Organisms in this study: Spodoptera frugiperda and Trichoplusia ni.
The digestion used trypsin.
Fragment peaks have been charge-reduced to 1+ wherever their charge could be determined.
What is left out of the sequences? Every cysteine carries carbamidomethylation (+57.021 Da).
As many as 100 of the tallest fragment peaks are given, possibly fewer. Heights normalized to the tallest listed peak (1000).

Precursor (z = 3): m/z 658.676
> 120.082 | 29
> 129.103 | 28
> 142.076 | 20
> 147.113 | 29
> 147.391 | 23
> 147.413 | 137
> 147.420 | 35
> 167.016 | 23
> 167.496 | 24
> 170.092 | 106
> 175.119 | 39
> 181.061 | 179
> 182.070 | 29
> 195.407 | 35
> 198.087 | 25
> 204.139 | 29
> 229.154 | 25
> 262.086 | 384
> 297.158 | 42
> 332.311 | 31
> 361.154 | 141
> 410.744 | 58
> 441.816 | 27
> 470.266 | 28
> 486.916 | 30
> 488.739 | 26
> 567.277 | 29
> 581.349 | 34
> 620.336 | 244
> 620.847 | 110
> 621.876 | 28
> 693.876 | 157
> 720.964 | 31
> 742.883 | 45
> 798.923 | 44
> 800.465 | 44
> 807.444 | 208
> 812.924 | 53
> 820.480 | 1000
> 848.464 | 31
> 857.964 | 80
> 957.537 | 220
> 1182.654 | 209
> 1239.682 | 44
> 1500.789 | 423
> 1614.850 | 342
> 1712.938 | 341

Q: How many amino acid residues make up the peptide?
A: The peptide is 18 residues long.

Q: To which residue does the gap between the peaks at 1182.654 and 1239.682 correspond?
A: They sit 57.028 apart, and that matches glycine (G) (residue mass 57.021).

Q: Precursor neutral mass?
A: Take the m/z, subtract 1.00728, multiply what remains by 3, and you get 1973.006 Da.

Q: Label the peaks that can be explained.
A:
ion	m/z
y1+	175.119
y5+	581.349
y8+	820.480
y8++	410.744
y9+	957.537
y11+	1182.654
y12+	1239.682
y12++	620.336
y13++	693.876
y14+	1500.789
y15++	807.444
y16+	1712.938
b2+	262.086
b3+	361.154
y15-NH3++	798.923
y16-NH3++	848.464
b2-CH4SO+	198.087
b3-CH4SO+	297.158
immonium F	120.082

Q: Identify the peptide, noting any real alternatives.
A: NM(+15.99)VLNFGPQHPAAHGVLR
Reliability: 90%
Next best: NM(+15.99)VINFGPQHPAAHGVLR (5%)
The I/L forms fit the peaks equally well.

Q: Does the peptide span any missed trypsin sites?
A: Zero missed sites.